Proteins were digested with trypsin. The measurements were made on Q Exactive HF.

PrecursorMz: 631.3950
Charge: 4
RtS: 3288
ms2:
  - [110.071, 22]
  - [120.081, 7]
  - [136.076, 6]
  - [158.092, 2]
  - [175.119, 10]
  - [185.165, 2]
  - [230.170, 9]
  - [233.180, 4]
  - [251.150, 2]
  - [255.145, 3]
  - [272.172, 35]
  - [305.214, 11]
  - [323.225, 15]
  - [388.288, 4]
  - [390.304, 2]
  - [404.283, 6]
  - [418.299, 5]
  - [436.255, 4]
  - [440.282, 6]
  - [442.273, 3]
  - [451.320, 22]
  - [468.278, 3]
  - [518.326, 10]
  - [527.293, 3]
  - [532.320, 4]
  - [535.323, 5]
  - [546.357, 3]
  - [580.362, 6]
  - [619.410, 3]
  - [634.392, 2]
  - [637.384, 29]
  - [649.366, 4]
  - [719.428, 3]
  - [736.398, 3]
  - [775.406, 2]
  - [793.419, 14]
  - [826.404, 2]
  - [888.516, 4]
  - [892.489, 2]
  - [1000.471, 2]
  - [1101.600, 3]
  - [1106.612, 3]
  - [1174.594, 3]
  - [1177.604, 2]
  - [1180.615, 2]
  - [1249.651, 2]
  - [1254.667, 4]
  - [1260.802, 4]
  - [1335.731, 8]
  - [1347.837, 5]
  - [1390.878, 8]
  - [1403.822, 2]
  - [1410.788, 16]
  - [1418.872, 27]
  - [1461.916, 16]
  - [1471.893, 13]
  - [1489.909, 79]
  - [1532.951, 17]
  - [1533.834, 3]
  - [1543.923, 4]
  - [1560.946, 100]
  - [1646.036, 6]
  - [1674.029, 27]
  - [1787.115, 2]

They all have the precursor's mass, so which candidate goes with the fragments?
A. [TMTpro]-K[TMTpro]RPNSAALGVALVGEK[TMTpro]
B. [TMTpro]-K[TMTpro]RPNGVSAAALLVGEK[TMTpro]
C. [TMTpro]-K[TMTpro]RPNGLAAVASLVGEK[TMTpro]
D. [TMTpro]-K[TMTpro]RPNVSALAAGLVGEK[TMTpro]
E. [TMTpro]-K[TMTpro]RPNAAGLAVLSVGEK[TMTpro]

The peptide is [TMTpro]-K[TMTpro]RPNGVSAAALLVGEK[TMTpro] (B).

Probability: 99%
Peak annotations:
451.320 y1
580.362 y2
637.384 y3
1260.802 b6
1347.837 b7
1418.872 b8
1489.909 b9
1560.946 b10
1674.029 b11
1787.115 b12
719.428 y4-NH3
1471.893 b9-H2O
1543.923 b10-NH3
1390.878 a8
1461.916 a9
1532.951 a10
1646.036 a11
305.214 whole tag